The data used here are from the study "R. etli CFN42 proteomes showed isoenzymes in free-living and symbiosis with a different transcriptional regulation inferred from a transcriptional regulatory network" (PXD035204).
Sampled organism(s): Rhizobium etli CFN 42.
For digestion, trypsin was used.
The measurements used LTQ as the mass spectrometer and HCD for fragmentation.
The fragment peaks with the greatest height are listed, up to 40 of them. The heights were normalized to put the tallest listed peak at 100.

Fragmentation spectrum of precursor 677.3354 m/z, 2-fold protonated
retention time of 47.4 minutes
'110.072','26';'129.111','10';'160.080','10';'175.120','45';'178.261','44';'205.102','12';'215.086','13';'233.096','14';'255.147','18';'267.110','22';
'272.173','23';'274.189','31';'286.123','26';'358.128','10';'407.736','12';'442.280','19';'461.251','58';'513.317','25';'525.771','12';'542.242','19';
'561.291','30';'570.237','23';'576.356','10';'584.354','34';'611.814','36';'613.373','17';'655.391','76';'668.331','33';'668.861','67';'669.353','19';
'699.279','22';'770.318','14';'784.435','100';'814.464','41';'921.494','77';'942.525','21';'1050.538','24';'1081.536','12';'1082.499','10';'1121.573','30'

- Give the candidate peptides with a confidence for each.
  MTAEHEAAAGLPR
P(correct): 99%

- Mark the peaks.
  imm H	110.07
y1	175.12
a2	205.10
b2-H2O	215.09
b2	233.10
y2-NH3	255.15
EH internal	267.11
y2	272.17
b3-H2O	286.12
y4	442.28
y9^2+	461.25
y5	513.32
y10^2+	525.77
a5	542.24
y11^2+	561.29
b5	570.24
y6	584.35
y12^2+	611.81
y7	655.39
precursor-H2O^2+	668.33
b6	699.28
b7	770.32
y8	784.44
y9	921.49
y10	1050.54
b11	1082.50
y11	1121.57